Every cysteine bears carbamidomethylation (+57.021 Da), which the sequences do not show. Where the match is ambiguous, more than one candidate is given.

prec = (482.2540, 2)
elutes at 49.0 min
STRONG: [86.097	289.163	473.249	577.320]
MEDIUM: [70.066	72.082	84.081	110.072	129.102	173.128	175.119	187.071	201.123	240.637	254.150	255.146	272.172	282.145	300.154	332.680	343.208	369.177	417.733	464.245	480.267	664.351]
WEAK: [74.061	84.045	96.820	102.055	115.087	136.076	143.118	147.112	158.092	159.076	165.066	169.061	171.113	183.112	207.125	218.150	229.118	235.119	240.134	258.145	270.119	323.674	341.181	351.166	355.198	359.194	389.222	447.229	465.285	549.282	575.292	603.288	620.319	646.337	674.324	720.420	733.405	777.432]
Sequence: EGLSPHAPR (99%)
Modified residues: none
Calculated monoisotopic mass: 962.4934 Da
Precursor error: +0.1 ppm
Bond coverage: 8 of 8
Measured neutral mass: 962.493 Da
Order taken from the database: none
Fragment matches:
70.066	imm(P)
84.045	imm(E-H2O)
86.097	imm(L/I)
102.055	a1
110.072	imm(H)
143.118	int GL-CO
158.092	y1-NH3
159.076	a2
169.061	b2-H2O
171.113	int GL
173.128	int LS-CO
175.119	y1
183.112	int LS-H2O
187.071	b2
201.123	int LS
207.125	int PH-CO
235.119	int PH
240.134	int GLS-H2O
240.637	y4 2+
255.146	y2-NH3
258.145	int GLS
272.172	y2
282.145	b3-H2O
289.163	y5 2+
300.154	b3
323.674	y6-H2O 2+
332.680	y6 2+
343.208	y3
355.198	int GLSP
369.177	b4-H2O
389.222	y7 2+
417.733	y8 2+
473.249	prec-H2O 2+
480.267	y4
577.320	y5
603.288	b6-H2O
646.337	y6-H2O
664.351	y6
674.324	b7-H2O
777.432	y7

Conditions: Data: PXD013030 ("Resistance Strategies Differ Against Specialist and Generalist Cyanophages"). Experimental condition: organism: Synechococcus; treatment: cyanophage infection. The peptides come from proteins digested with trypsin. Spectra were recorded on Q Exactive using HCD fragmentation.